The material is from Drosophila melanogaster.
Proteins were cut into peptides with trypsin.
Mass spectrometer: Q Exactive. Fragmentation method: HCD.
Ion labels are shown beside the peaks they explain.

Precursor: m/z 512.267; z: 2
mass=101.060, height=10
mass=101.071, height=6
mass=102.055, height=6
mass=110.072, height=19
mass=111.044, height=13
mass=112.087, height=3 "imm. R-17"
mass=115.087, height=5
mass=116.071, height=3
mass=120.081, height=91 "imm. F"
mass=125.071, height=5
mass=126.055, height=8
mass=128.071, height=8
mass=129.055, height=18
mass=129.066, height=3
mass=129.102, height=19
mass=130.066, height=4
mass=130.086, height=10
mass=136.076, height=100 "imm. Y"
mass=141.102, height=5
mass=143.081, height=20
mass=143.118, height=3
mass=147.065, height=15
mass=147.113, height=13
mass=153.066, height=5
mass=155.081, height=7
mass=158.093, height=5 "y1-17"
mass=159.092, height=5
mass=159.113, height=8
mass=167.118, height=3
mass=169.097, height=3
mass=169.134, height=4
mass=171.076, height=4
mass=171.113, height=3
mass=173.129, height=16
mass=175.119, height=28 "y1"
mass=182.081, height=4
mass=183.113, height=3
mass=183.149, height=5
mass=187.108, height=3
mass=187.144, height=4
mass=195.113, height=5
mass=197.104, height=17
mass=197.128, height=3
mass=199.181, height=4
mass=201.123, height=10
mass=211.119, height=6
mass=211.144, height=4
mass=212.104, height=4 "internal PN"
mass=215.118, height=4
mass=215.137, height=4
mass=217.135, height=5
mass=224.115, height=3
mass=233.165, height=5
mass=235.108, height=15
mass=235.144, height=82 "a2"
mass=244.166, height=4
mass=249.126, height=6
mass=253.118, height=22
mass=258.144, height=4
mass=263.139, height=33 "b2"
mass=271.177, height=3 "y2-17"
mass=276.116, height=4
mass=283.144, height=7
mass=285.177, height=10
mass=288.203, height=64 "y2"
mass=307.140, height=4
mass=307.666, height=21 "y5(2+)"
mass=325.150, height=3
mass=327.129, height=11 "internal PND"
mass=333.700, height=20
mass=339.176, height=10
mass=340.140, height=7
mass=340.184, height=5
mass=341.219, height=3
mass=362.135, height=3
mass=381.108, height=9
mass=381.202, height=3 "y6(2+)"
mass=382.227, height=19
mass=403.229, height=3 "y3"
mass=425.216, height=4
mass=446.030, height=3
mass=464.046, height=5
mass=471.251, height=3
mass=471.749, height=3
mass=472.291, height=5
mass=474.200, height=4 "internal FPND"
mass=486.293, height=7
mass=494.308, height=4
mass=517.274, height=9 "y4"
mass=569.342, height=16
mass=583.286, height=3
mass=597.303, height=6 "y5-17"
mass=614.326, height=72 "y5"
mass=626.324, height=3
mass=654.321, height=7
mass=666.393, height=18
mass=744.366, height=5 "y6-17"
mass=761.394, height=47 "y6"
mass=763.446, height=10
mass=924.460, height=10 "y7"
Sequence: VYFPNDLR
Posterior probability: 99%
Also possible: n/a
PTMs: none; Matched intensity: 51%; Bond coverage: 7 of 7; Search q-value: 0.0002; Species: Drosophila melanogaster; Residues the ladder does not order: none